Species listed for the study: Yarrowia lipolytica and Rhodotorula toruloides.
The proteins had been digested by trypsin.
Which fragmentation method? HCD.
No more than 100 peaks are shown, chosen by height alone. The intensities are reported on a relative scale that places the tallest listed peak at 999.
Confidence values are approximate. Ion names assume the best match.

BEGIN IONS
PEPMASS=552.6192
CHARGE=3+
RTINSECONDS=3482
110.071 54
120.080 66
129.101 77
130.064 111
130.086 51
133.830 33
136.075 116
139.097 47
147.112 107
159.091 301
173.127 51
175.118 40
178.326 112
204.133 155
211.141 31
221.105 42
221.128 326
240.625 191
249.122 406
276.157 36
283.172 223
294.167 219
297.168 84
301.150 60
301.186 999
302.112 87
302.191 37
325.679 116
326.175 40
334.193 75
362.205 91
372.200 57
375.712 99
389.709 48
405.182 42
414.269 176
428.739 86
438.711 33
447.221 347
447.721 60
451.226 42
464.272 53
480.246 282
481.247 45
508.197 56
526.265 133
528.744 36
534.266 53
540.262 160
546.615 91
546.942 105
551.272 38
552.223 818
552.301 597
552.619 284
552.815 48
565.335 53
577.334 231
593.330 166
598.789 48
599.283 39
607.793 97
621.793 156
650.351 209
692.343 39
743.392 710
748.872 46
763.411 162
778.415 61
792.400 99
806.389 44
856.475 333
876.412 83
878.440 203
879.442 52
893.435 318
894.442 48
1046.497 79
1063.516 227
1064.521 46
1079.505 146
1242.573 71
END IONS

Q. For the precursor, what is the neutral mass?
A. In daltons, 1654.836, from (m/z − 1.00728) × 3.

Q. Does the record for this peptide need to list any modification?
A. No modification to report.

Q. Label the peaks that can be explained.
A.
* 147.11 = y(1)
* 204.13 = y(2)
* 301.19 = y(3)
* 414.27 = y(4)
* 577.33 = y(5)
* 763.41 = y(6)
* 878.44 = y(7)
* 1063.52 = y(9)
* 294.17 = b(2)
* 480.25 = b(3)
* 240.63 = b(3)^2
* 593.33 = b(4)
* 297.17 = b(4)^2
* 650.35 = b(5)
* 325.68 = b(5)^2
* 778.42 = b(6)
* 389.71 = b(6)^2
* 893.44 = b(7)
* 447.22 = b(7)^2
* 1079.51 = b(8)
* 540.26 = b(8)^2
* 1242.57 = b(9)
* 621.79 = b(9)^2
* 129.10 = y(1)-18
* 130.09 = y(1)-17
* 1046.50 = y(9)-17
* 276.16 = b(2)-18
* 876.41 = b(7)-17
* 438.71 = b(7)-17^2
* 565.34 = a(4)
* 546.62 = p-18^3
* 546.94 = p-17^3
* 552.62 = p^3
* 211.14 = internal-LP
* 302.11 = internal-DW
* 110.07 = Imm-H
* 136.08 = Imm-Y
* 159.09 = Imm-W
* 302.19 = y(3)+i
* 447.72 = b(7)^2+i
* 481.25 = b(3)+i
* 879.44 = y(7)+i
* 894.44 = b(7)+i
* 1064.52 = y(9)+i

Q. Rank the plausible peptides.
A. RHWLGQDWYLPGK (99%)

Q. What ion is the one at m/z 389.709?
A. The peak at m/z 389.709 is assigned to b(6)^2, which represents the first 6 residues (RHWLGQ), charge 2+.